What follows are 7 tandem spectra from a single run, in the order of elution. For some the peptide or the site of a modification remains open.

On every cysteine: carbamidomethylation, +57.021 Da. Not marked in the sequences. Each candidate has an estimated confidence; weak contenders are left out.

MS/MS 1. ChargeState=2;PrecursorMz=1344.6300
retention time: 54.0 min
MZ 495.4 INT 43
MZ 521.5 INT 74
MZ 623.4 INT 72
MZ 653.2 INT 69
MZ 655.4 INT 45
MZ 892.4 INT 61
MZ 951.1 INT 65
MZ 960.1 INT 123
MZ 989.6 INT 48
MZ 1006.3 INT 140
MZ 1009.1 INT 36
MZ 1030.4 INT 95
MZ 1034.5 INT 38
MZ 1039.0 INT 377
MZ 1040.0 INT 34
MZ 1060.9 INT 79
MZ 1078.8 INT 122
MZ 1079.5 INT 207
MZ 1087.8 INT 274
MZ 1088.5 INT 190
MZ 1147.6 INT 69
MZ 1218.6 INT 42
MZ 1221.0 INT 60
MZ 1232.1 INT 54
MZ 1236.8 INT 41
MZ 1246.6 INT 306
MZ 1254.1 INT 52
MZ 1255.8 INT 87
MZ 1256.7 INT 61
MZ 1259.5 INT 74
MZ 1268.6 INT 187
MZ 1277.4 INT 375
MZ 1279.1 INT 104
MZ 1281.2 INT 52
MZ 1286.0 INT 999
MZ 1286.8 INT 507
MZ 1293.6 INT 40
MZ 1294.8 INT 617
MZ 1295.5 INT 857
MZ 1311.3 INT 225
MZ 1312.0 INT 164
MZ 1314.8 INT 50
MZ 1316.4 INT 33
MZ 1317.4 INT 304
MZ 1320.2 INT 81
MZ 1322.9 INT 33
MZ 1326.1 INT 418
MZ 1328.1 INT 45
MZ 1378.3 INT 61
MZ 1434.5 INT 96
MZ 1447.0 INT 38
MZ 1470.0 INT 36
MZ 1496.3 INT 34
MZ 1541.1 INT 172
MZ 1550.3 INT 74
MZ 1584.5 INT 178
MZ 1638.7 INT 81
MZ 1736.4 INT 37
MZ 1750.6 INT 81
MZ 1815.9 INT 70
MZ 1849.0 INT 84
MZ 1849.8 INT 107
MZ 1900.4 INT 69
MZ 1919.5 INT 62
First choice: GLNLDGTPALSTLGGFS[Phospho]PASKPSS[Phospho]PR isolated at M+1
Posterior probability: 0.75
Alternatives: GLNLDGTPALSTLGGFS[Phospho]PASKPS[Phospho]SPR isolated at M+1 (confidence 0.15); GLNLDGTPALSTLGGFS[Phospho]PAS[Phospho]KPSSPR isolated at M+1 (confidence 0.05)
Localization is not certain.
Explained peaks (best match): 623.4 = y5; 1006.3 = y9; 1320.2 = y11; 1434.5 = y13; 1849.0 = y17; 1009.1 = y19²⁺; 1087.8 = y21²⁺; 1849.8 = b19; 892.4 = y8-NH3; 1750.6 = y17-H3PO4; 960.1 = y19-H3PO4²⁺; 1039.0 = y21-H3PO4²⁺; 1236.8 = b13-NH3; 1293.6 = b14-NH3; 1295.5 = p-H3PO4²⁺

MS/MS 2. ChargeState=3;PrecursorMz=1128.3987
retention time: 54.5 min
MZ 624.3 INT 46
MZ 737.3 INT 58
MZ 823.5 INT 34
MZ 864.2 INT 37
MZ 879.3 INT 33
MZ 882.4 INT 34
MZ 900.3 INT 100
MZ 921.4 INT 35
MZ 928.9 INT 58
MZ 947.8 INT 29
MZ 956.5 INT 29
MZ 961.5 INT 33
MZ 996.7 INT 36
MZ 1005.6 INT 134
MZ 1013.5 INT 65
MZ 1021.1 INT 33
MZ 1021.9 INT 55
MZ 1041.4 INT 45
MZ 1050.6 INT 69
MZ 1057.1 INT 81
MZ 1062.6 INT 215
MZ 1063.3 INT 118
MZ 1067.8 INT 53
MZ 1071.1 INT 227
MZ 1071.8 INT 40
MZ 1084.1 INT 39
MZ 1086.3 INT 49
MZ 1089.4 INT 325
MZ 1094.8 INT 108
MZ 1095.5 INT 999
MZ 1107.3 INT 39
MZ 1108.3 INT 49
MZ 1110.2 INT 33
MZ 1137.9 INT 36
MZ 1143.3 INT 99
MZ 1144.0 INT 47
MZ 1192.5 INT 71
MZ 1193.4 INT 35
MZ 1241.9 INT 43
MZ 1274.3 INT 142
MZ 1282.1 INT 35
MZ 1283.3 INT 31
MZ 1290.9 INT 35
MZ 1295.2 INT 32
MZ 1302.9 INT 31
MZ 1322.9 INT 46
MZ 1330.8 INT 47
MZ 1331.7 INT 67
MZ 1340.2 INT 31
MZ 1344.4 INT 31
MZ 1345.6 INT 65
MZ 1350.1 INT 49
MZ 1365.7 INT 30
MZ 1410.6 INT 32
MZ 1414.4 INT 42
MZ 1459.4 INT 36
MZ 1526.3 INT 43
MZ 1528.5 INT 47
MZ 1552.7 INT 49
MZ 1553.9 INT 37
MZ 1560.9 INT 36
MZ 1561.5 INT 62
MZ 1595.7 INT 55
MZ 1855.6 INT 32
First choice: MEGM[Oxidation]DDDAEDRMS[Phospho]YLT[Phospho]AMGADYLSCDSR isolated at M+2
Posterior probability: 0.70
Alternatives: MEGM[Oxidation]DDDAEDRMS[Phospho]Y[Phospho]LTAMGADYLSCDSR isolated at M+2 (confidence 0.15); MEGM[Oxidation]DDDAEDRMSY[Phospho]LT[Phospho]AMGADYLSCDSR isolated at M+2 (confidence 0.10)
Localization is not certain.
Explained peaks (best match): 624.3 = y5; 737.3 = y6; 900.3 = y7; 1086.3 = y9; 1143.3 = y10; 1274.3 = y11; 1345.6 = y12; 1526.3 = y13; 1855.6 = b15; 1322.9 = b22²⁺; 1107.3 = b10-H2O; 879.3 = b15-H3PO4²⁺; 1005.6 = b17-H3PO4²⁺; 1071.1 = b18-H3PO4²⁺; 1192.5 = b21-H3PO4²⁺; 1095.5 = p-H3PO4³⁺

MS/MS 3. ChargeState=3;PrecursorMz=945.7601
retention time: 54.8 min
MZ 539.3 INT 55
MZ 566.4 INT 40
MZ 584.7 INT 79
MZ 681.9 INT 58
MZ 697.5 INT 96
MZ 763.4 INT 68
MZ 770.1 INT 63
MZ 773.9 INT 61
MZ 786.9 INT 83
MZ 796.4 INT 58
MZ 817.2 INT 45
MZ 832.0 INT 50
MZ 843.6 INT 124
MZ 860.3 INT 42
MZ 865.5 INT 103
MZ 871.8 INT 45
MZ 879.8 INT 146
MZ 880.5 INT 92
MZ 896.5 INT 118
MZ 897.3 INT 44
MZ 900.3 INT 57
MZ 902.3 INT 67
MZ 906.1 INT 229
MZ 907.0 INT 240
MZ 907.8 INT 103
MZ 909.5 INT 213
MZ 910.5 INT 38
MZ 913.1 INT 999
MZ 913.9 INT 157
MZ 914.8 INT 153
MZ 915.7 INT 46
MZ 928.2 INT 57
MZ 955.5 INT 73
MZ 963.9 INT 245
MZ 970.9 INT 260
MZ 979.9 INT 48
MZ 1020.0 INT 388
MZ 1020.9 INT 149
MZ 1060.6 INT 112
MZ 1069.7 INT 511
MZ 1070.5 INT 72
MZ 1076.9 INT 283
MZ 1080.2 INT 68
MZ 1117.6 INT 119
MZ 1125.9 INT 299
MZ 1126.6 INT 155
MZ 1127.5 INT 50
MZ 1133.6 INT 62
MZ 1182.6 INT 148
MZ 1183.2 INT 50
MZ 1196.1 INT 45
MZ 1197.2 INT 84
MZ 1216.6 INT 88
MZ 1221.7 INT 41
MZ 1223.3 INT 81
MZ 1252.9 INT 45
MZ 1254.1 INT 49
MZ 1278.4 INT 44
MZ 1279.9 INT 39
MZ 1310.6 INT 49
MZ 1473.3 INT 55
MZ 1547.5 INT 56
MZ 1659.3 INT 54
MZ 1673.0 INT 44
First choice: LEDLLIVIS[Phospho]DSDGEET[Phospho]KEEN[Deamidated]GLQK
Posterior probability: 0.45
Alternatives: LEDLLIVISDS[Phospho]DGEET[Phospho]KEENGLQK isolated at M+1 (confidence 0.20); LEDLLIVIS[Phospho]DSDGEET[Phospho]KEENGLQK isolated at M+1 (confidence 0.15); LEDLLIVIS[Phospho]DS[Phospho]DGEETKEENGLQK isolated at M+1 (confidence 0.15)
Explained peaks (best match): 880.5 = y15²⁺; 963.9 = y16²⁺; 1020.0 = y17²⁺; 1069.7 = y18²⁺; 1126.6 = y19²⁺; 1183.2 = y20²⁺; 865.5 = y22³⁺; 796.4 = b7; 909.5 = b8; 1196.1 = b20²⁺; 773.9 = y14-H3PO4²⁺; 1117.6 = y19-H2O²⁺; 566.4 = b5-H2O; 896.5 = b16-H3PO4²⁺; 697.5 = b6 or b12²⁺; 913.1 = p-H3PO4³⁺; 910.5 = b8+i

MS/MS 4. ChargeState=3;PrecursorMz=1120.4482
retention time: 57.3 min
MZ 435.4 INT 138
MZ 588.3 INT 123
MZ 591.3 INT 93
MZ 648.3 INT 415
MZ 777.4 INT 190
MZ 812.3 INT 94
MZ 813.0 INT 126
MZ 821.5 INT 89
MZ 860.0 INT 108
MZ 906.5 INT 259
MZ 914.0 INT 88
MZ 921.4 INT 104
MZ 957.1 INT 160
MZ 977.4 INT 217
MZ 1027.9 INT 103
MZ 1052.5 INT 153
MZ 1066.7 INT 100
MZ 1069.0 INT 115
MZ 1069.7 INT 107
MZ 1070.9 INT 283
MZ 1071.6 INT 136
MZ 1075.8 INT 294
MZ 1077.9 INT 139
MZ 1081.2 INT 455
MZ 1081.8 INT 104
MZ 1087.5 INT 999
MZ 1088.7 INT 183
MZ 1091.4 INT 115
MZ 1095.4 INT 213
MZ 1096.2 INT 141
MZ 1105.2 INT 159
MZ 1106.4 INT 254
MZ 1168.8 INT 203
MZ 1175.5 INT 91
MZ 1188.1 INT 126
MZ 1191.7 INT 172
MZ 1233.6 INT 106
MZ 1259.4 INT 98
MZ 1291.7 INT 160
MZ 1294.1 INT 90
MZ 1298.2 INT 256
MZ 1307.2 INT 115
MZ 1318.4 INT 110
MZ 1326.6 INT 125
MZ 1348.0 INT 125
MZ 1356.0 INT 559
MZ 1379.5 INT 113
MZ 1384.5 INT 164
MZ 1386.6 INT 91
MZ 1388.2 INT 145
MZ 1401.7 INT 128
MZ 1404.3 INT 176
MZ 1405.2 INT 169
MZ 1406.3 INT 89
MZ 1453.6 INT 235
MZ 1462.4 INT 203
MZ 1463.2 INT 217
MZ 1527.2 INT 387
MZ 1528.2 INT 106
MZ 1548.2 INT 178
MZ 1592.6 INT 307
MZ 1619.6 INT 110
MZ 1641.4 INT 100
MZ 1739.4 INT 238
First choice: LRYDSYS[Phospho]S[Phospho]YCNAVAEAEIEAEEGGVEMR isolated at M+1
Posterior probability: 0.20
Alternatives: LRYDS[Phospho]YSS[Phospho]YCNAVAEAEIEAEEGGVEMR isolated at M+1 (confidence 0.15); LRYDS[Phospho]YS[Phospho]SYCNAVAEAEIEAEEGGVEMR isolated at M+1 (confidence 0.15); LRYDSYSS[Phospho]Y[Phospho]CNAVAEAEIEAEEGGVEMR isolated at M+1 (confidence 0.05)
Localization is not certain.
Explained peaks (best match): 435.4 = y3; 591.3 = y5; 648.3 = y6; 777.4 = y7; 906.5 = y8; 977.4 = y9; 1106.4 = y10; 1619.6 = y15; 860.0 = y16²⁺; 1739.4 = b13; 1191.7 = b19²⁺; 1291.7 = b21²⁺; 1356.0 = b22²⁺; 1384.5 = b23²⁺; 1527.2 = b26²⁺; 1592.6 = b27²⁺; 821.5 = b13-H3PO4²⁺; 921.4 = b15-H3PO4²⁺; 957.1 = b16-H3PO4²⁺; 1077.9 = b18-H3PO4²⁺; 1307.2 = b22-H3PO4²⁺; 1453.6 = b25-H2O²⁺; 1087.5 = p-H3PO4³⁺

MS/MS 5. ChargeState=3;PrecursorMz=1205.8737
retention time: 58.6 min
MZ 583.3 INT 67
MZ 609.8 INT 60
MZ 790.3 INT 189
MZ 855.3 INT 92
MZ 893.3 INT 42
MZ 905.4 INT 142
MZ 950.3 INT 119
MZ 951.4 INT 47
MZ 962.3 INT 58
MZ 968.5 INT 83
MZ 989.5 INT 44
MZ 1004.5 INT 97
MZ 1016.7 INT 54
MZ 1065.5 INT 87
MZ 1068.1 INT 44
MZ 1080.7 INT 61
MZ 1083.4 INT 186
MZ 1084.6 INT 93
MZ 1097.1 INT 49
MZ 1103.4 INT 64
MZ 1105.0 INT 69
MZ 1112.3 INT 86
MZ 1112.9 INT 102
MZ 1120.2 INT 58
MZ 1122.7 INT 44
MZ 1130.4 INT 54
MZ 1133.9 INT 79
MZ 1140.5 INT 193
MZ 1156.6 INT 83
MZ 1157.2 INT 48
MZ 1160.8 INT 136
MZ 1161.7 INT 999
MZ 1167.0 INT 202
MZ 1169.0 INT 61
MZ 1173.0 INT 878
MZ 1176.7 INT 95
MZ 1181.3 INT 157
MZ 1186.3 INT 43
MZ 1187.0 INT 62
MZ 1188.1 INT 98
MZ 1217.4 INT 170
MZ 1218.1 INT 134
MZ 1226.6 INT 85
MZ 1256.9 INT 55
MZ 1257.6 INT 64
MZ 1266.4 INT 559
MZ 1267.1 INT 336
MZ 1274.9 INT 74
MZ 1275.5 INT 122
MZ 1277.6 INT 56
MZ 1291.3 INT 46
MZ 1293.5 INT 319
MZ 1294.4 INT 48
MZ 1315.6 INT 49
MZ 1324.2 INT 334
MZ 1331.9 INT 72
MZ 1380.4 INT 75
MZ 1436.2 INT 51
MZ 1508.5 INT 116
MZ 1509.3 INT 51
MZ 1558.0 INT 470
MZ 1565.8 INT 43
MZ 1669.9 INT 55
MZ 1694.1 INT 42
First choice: EVSANPEQLDPLPGS[Phospho]S[Phospho]EDEEIDVVDWTVEKK isolated at M+1
Posterior probability: 0.90
Molecular formula: C149H234N36O64P2
Residues the ladder does not order: E1-N5, P6-Q8, G14-I21, W26-K31
Explained peaks: 790.3 = y6; 905.4 = y7; 1004.5 = y8; 1103.4 = y9; 609.8 = y10²⁺; 1112.9 = y18²⁺; 1161.7 = y19²⁺; 1218.1 = y20²⁺; 1266.4 = y21²⁺; 1324.2 = y22²⁺; 1380.4 = y23²⁺; 1558.0 = y26²⁺; 855.3 = b8; 968.5 = b9; 1083.4 = b10; 1293.5 = b12; 1169.0 = y20-H3PO4²⁺; 1565.8 = y27-H3PO4²⁺; 950.3 = b9-H2O; 1065.5 = b10-H2O; 1275.5 = b12-H2O or y22-H3PO4²⁺; 1173.0 = p-H3PO4³⁺; 1294.4 = b12+i

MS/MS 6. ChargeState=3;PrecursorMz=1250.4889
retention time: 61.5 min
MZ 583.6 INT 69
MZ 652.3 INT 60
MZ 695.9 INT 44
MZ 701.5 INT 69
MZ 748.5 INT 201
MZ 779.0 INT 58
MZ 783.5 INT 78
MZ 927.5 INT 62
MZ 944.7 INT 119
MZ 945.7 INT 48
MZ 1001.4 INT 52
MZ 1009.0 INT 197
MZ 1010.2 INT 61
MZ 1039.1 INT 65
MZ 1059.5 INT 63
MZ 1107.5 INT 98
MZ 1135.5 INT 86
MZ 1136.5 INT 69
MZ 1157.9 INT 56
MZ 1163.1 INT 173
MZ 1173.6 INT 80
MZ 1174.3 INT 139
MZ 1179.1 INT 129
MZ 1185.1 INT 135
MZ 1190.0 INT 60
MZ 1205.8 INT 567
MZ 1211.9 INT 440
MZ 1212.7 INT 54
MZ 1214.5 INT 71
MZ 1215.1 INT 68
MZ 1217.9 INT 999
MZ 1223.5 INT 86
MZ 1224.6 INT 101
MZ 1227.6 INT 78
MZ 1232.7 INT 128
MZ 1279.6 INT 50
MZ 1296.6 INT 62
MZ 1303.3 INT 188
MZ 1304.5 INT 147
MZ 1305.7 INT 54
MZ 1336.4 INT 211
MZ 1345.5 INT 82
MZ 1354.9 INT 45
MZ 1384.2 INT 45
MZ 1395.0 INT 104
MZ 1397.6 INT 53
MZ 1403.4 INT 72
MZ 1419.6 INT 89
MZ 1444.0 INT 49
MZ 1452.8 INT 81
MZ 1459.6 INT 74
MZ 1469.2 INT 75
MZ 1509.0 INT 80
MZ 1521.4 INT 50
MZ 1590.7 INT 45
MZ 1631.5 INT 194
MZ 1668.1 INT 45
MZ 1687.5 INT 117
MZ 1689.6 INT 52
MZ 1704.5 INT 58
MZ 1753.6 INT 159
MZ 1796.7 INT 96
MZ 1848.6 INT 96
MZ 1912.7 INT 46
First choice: EDDS[Phospho]FSDSFEHLEEESNGSGS[Phospho]PFDPVFEVEPK isolated at M+1
Posterior probability: 0.10
Alternatives: EDDS[Phospho]FSDSFEHLEEESNGS[Phospho]GSPFDPVFEVEPK isolated at M+1 (confidence 0.10); EDDSFS[Phospho]DSFEHLEEESNGSGS[Phospho]PFDPVFEVEPK isolated at M+1 (confidence 0.10); EDDS[Phospho]FSDSFEHLEEES[Phospho]NGSGSPFDPVFEVEPK isolated at M+1 (confidence 0.05)
Localization is not certain.
Explained peaks (best match): 748.5 = y6; 944.7 = y8; 1001.4 = y18²⁺; 1345.5 = b23²⁺; 1163.1 = y30-H2O³⁺; 1214.5 = b21-H2O²⁺; 1296.6 = b23-H3PO4²⁺; 1704.5 = b30-H3PO4²⁺; 1217.9 = p-H3PO4³⁺; 945.7 = y8+i

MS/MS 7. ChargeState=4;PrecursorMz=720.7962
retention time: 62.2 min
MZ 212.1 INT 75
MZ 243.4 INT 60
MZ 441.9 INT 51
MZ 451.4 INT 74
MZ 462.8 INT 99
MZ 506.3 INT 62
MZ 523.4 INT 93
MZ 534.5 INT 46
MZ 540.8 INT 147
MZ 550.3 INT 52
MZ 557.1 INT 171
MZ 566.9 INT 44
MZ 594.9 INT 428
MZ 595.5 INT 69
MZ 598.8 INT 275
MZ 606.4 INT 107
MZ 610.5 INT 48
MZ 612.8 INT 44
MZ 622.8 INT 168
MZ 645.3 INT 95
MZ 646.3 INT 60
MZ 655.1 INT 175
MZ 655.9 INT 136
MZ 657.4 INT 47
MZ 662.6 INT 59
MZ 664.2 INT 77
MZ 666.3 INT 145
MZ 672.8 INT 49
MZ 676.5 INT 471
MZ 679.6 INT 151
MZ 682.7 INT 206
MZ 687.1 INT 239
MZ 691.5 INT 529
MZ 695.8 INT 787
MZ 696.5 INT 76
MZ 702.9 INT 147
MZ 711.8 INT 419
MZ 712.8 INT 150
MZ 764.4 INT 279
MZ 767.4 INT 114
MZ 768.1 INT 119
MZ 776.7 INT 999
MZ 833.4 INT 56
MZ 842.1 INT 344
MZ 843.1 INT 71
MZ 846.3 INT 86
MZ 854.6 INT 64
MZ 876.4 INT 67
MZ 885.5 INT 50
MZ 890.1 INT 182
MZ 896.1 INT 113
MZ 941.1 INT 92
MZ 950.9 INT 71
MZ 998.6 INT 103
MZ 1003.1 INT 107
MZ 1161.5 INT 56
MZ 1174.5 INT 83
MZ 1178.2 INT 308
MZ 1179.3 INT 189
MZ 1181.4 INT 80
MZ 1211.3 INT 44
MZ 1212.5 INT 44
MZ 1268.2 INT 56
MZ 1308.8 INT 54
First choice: S[Phospho]S[Phospho]SQDSLDESMEAYWTELENIKR isolated at M+2
Posterior probability: 0.15
Alternatives: S[Phospho]SS[Phospho]QDSLDESMEAYWTELENIKR isolated at M+2 (confidence 0.15); SS[Phospho]S[Phospho]QDSLDESMEAYWTELENIKR isolated at M+2 (confidence 0.15); SS[Phospho]SQDS[Phospho]LDESMEAYWTELENIKR isolated at M+2 (confidence 0.10)
Localization is not certain.
Explained peaks (best match): 451.4 = y7²⁺; 594.9 = y9²⁺; 676.5 = y10²⁺; 711.8 = y11²⁺; 776.7 = y12²⁺; 842.1 = y13²⁺; 885.5 = y14²⁺; 598.8 = b10²⁺; 664.2 = b11²⁺; 764.4 = b13²⁺; 702.9 = y11-H2O²⁺; 876.4 = y14-H2O²⁺; 998.6 = y16-H2O²⁺; 1178.2 = b10-H2O; 655.1 = b11-H2O²⁺; 679.6 = b12-H3PO4²⁺; 890.1 = b15-H3PO4²⁺; 767.4 = b7-H3PO4 or y12-H2O²⁺; 695.8 = p-H3PO4⁴⁺; 1179.3 = b10-H2O+i

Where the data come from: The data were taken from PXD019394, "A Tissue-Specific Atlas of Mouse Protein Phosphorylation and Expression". Organism: Mus musculus. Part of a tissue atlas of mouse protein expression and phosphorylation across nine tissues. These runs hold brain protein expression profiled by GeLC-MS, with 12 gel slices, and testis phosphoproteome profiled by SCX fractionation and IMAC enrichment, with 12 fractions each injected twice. Sample details: run type: fraction series; material: testis; extract: phosphopeptides, SCX-IMAC enrichment; fraction: 4. Enzyme: trypsin. Which instrument and fragmentation? LTQ Orbitrap and CID. Fragments were measured at unit resolution, so match them within 0.5 m/z.